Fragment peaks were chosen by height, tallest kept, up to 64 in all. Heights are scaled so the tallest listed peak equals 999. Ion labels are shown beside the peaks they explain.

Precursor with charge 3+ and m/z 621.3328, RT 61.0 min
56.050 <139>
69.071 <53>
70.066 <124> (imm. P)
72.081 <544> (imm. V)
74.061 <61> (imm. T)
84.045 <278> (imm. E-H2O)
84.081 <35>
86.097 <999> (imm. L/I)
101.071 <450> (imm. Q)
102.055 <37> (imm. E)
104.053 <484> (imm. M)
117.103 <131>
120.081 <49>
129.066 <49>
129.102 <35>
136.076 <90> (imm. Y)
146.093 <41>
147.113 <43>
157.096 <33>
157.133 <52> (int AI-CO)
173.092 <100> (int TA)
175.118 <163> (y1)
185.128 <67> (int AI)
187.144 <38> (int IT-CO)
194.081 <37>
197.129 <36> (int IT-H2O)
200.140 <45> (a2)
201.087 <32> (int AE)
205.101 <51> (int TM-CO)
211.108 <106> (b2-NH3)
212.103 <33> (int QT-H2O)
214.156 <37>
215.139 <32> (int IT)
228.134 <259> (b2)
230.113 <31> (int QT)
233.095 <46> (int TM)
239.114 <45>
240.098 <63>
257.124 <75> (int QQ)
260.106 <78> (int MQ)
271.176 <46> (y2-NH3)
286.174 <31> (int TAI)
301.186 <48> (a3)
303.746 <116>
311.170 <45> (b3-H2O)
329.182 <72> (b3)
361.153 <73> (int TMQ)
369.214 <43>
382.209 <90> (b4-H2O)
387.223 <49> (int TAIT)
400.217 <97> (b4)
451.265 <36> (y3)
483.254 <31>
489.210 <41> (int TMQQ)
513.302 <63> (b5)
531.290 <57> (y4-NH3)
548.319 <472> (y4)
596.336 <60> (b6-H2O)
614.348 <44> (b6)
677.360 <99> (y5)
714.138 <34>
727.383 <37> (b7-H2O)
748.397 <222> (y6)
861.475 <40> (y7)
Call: VQTAITMQQIAEPYIR [near certain]
Formula: C82H136N22O25S
Calculated monoisotopic mass: 1860.9768 Da
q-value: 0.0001
Neutral mass: 1860.977 Da

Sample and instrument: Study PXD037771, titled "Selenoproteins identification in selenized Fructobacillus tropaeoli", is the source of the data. The biological material was derived from Fructobacillus tropaeoli. The protease used was trypsin. Instrument = Q Exactive HF; fragmentation = HCD.